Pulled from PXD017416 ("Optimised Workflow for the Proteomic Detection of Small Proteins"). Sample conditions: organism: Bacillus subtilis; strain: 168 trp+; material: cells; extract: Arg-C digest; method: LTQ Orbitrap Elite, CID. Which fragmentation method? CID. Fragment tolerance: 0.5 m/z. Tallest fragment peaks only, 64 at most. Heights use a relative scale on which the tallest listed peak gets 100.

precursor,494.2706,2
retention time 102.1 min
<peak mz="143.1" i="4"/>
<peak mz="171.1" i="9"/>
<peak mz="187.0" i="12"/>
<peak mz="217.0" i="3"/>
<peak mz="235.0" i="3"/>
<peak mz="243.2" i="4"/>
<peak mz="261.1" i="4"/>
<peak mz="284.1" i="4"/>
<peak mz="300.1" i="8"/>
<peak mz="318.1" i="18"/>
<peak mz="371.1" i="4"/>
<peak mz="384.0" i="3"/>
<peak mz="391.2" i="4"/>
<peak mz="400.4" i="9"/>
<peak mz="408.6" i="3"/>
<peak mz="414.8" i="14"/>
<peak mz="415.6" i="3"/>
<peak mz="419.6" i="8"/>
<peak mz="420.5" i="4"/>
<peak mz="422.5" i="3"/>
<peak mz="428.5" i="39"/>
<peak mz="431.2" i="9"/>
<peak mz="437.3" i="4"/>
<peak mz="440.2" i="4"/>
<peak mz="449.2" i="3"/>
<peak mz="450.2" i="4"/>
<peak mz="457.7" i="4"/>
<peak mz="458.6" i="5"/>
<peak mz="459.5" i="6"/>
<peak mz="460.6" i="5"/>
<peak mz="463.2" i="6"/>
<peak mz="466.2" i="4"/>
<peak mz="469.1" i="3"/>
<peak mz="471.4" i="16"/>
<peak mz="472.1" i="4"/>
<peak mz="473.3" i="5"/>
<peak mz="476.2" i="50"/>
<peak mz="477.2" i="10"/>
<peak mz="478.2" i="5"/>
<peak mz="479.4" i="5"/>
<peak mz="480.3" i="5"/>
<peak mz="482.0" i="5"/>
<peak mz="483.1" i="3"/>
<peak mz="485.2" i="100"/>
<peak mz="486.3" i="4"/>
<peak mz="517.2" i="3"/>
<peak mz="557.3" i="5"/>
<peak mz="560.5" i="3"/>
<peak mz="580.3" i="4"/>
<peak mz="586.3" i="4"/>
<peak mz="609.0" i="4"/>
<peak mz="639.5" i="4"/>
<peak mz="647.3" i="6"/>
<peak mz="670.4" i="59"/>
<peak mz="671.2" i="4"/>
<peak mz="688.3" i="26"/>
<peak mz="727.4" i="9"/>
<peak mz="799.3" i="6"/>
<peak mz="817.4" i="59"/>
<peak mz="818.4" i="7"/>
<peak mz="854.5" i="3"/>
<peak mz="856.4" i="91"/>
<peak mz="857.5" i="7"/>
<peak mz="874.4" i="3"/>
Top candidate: EIGKELEGL (98%)
Precursor mass error: -1.8 ppm | Matched intensity: 49% | Bond coverage: 6 of 8 | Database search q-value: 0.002 | Termini: one end was not made by the enzyme | Order taken from the database: E1-I2, K4-E5
Annotated peaks: 171.1: y2-H2O, 243.2: b2, 300.1: b3, 318.1: y3, 400.4: b7(2+), 431.2: y4, 485.2: precursor-H2O(2+), 557.3: b5, 670.4: b6, 671.2: b6 13C, 688.3: y6, 727.4: y7-H2O, 856.4: b8, 857.5: b8 13C